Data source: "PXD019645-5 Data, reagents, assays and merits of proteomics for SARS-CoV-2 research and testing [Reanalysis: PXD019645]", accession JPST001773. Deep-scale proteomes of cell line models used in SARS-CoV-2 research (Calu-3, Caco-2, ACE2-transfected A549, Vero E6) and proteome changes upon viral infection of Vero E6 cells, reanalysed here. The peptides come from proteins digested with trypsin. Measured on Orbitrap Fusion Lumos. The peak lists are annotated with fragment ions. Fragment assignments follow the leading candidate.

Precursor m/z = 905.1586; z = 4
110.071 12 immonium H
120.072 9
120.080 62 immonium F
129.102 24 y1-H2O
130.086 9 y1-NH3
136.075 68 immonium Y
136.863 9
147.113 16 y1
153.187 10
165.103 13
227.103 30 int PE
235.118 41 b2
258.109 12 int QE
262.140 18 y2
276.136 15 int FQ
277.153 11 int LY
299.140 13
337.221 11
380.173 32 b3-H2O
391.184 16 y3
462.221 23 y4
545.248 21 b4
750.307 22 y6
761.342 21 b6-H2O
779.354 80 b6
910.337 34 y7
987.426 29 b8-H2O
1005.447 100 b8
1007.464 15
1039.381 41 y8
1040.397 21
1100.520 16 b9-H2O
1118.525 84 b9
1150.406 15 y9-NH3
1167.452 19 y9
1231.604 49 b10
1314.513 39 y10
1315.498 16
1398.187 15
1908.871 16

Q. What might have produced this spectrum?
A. HPYFYAPELLYYANKYNGVFQEC[Carbamidomethyl]C[Carbamidomethyl]QAEDK
Confidence: confident, 99%

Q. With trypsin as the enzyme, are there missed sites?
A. 1; cleavage was missed after K15.

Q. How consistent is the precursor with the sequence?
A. Computed m/z 905.1590, giving -0.4 ppm error.